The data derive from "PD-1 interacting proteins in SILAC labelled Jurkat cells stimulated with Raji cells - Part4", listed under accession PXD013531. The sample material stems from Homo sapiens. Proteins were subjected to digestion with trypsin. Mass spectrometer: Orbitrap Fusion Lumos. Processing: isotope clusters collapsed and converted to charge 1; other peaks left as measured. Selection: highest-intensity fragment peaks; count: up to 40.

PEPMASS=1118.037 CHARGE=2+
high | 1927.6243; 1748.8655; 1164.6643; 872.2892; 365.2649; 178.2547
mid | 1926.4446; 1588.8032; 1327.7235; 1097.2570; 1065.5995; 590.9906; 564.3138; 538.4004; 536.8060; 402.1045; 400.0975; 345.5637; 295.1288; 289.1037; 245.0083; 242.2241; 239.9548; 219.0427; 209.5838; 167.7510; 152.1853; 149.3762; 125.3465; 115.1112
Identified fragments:
* 365.2649 = y3
* 1065.5995 = y9
* 1164.6643 = y10
* 1327.7235 = y11
* 1588.8032 = y13
* 1748.8655 = y14
Proposed peptide: MVQQC[Carbamidomethyl]C[Carbamidomethyl]TYVEEITDLPIK[Label:13C(6)15N(2)]
How sure: fairly confident, 90%
Modifications: carbamidomethylation on C5, carbamidomethylation on C6 and a heavy SILAC label on K18 | Molecular formula: C89[13C]6H155N21[15N]2O32S3 | Calculated mass: 2234.0513 Da | Source protein: 26S proteasome non-ATPase regulatory subunit 12 (PSMD12, O00232) | Position in protein: 104-121 | Observed mass: 2234.059 Da | Residues the ladder does not order: M1-Q4, C6-T7, E10-L15, P16-K18